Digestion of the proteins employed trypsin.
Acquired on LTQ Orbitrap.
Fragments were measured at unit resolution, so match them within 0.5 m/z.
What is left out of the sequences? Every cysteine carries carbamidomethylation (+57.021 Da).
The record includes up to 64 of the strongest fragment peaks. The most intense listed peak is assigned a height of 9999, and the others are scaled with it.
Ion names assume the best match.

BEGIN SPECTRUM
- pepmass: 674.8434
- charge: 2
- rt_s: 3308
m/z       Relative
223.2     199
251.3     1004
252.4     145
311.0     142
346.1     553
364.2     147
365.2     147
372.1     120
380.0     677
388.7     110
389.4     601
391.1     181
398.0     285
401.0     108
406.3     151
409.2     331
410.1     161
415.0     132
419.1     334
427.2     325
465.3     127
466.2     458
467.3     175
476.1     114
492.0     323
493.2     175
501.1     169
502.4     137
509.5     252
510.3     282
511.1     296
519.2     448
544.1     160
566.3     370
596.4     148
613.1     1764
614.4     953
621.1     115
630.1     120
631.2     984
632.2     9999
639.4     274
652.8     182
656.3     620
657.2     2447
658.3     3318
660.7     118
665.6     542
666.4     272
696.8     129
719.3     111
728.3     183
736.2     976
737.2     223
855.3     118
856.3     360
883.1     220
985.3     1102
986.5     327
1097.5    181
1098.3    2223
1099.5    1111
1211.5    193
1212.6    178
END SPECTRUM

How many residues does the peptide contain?
The peptide is 11 residues long.

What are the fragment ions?
466.2 (y4+) | 613.1 (y5+) | 856.3 (y7+) | 985.3 (y8+) | 1098.3 (y9+) | 251.3 (b2+) | 736.2 (b6+) | 519.2 (b9++) | 346.1 (b3-H2O+) | 467.3 (y4+ M+1) | 737.2 (b6+ M+1) | 986.5 (y8+ M+1) | 1099.5 (y9+ M+1)

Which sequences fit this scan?
1. HLIEQDFPGMR(+6.02) (99%)